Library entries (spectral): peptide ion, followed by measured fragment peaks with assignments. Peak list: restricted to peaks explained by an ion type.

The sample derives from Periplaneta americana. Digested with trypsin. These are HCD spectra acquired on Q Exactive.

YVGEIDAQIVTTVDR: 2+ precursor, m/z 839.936
136.0762 (I=58) [imm Y], 157.1089 (I=5) [y1-H2O], 175.1196 (I=29) [y1], 187.0713 (I=14) [GE internal], 235.1445 (I=88) [a2], 263.1400 (I=40) [b2],
286.1395 (I=15) [VGE internal], 300.1553 (I=26) [GEI internal], 320.1607 (I=17) [b3], 421.2085 (I=9) [a4], 449.2021 (I=28) [b4], 490.2617 (I=5) [y4],
591.3056 (I=29) [y5], 690.3790 (I=38) [y6], 803.4610 (I=41) [y7], 931.5214 (I=36) [y8], 1002.5591 (I=41) [y9], 1117.5831 (I=100) [y10],
1230.6692 (I=49) [y11], 1416.7256 (I=66) [y13]
Posterior probability: 99%

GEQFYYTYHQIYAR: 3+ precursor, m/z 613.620
101.0711 (I=43) [imm Q], 110.0718 (I=21) [imm H], 120.0812 (I=20) [imm F], 136.0760 (I=100) [imm Y], 159.0766 (I=64) [a2], 175.1190 (I=12) [y1],
187.0715 (I=44) [b2], 248.1393 (I=15) [QF-CO internal], 276.1324 (I=10) [QF internal], 394.2151 (I=23) [y6(2+)], 409.2177 (I=11) [y3], 526.2691 (I=21) [y8(2+)],
650.3604 (I=40) [y5], 689.3323 (I=18) [y10(2+)], 689.8301 (I=21) [y10(2+)+i], 762.8610 (I=12) [y11(2+)], 787.4101 (I=44) [y6], 950.4799 (I=21) [y7],
1051.5217 (I=18) [y8]
Posterior probability: 99%

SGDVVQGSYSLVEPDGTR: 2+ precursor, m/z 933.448
175.1198 (I=4) [y1], 199.1447 (I=4) [VV internal], 228.1349 (I=7) [VQ internal], 260.0879 (I=70) [b3], 331.1620 (I=43) [a4], 333.1889 (I=49) [y3],
341.1467 (I=5) [b4-H2O], 359.1571 (I=91) [b4], 430.2293 (I=16) [a5], 440.2158 (I=7) [b5-H2O], 458.2266 (I=28) [b5], 545.2682 (I=100) [y5],
674.3133 (I=56) [y6], 773.3793 (I=31) [y7], 886.4587 (I=21) [y8], 893.4011 (I=6) [b9], 973.4913 (I=42) [y9], 1136.5577 (I=31) [y10],
1223.5745 (I=21) [y11], 1280.6096 (I=95) [y12], 1390.6411 (I=6) [y13-H2O], 1391.6309 (I=29) [y13-NH3], 1408.6779 (I=46) [y13], 1507.7145 (I=18) [y14]
Posterior probability: 99%

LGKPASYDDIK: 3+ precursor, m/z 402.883
129.1022 (I=100) [y1-H2O], 130.0863 (I=8) [y1-NH3], 136.0759 (I=35) [imm Y], 141.1028 (I=14) [b3-H2O(2+)], 147.1128 (I=36) [y1], 169.0976 (I=16) [PA internal],
171.1126 (I=6) [b2], 186.1238 (I=28) [GK internal], 238.1192 (I=5) [PAS-H2O internal], 256.1298 (I=5) [PAS internal], 260.1964 (I=51) [y2], 375.2220 (I=7) [y3],
394.1237 (I=6) [YDD internal], 454.7232 (I=27) [y8(2+)], 490.2499 (I=15) [y4], 534.2216 (I=6) [PASYD internal], 554.3235 (I=4) [b6], 649.2408 (I=28) [PASYDD internal],
653.3101 (I=6) [y5], 740.3415 (I=16) [y6], 811.3780 (I=21) [y7], 908.4337 (I=49) [y8]
Posterior probability: 99%